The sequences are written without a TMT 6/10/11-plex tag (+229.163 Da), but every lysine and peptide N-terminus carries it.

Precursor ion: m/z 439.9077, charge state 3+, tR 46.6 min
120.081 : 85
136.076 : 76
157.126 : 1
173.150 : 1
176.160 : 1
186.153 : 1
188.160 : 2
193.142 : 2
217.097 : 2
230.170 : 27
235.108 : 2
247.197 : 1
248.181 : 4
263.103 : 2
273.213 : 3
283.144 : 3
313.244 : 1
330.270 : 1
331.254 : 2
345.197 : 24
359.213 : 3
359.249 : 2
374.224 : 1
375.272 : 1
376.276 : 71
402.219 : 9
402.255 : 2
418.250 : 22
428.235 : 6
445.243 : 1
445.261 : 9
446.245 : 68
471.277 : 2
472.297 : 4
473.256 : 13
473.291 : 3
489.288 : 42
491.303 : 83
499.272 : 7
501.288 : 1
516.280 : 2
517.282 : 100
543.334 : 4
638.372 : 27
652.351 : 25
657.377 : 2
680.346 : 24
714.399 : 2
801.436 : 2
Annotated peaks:
b3	517.28
imm. F	120.08
y2	491.30
imm. Y	136.08
y1	376.28
b2	446.25
a3	489.29
y3	638.37
cleaved tag	230.17
a4	652.35
b4	680.35
b1	345.20
a2	418.25
b3-H2O	499.27
b2-H2O	428.24
y2-H2O	473.29
int. AY	235.11
y1-NH3	359.25
int. FD	263.10
y4	801.44
Best hit: DTAYFDK
Confidence in the match: confident
PTMs: only the fixed ones
Formula: C55[13C]8H94N10[15N]2O18
Calculated mass: 1316.7018 Da
Share of listed intensity explained: 89%
Cleavages seen: 6 of 6
From protein: Bent, isoform F (bt, D1YSG0)
Protein positions: 7751-7757
Taxon: Drosophila melanogaster
Observed mass: 1316.701 Da
Residues the ladder does not order: none

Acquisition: The sample analysed here came from Drosophila melanogaster. Sample conditions: run type: fraction series; strain: w1118; material: thorax (skeletal muscle), male; mixed conditions: age 1 week and 8 weeks; fraction: 13. Enzyme: trypsin. Which instrument and fragmentation? Orbitrap Fusion and HCD.